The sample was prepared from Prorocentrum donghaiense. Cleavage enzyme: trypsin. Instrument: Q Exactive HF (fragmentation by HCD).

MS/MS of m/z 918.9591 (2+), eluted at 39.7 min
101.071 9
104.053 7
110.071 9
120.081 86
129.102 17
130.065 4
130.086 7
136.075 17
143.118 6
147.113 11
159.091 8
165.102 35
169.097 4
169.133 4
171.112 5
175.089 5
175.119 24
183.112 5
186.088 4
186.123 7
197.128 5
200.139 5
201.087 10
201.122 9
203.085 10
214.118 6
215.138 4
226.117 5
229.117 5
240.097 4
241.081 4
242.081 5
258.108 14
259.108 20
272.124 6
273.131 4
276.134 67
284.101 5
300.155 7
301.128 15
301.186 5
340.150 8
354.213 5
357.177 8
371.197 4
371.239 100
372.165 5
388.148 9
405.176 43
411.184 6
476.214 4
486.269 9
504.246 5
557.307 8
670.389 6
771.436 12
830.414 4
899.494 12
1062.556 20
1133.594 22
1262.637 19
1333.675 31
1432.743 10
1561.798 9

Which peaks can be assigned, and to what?
y1+ +R 175.119 | y3+ +PV 371.239 | y4+ +D 486.269 | y5+ +A 557.307 | y6+ +L 670.389 | y7+ +T 771.436 | y8+ +Q 899.494 | y9+ +Y 1062.556 | y10+ +A 1133.594 | y11+ +E 1262.637 | y12+ +A 1333.675 | y13+ +V 1432.743 | y14+ +E 1561.798 | b2+ +FQ 276.134 | b3+ +E 405.176 | b4+ +V 504.246 | y3-NH3+ 354.213 | b2-NH3+ 259.108 | b3-NH3+ 388.148 | internal-VA-CO 143.118 | internal-PV-CO 169.133 | internal-VA 171.112 | internal-PV 197.128 | internal-AE 201.087 | internal-EV-CO 201.122 | internal-TL 215.138 | internal-EV 229.117 | internal-QE-H2O 240.097 | internal-QE 258.108 | internal-AEA 272.124 | internal-EVA 300.155 | internal-QEV 357.177 | Imm-Q 101.071 | Imm-F 120.081 | Imm-Y 136.075

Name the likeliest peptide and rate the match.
{"FQEVAEAYQTLADPVR": "99%"}

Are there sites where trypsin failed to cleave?
Zero.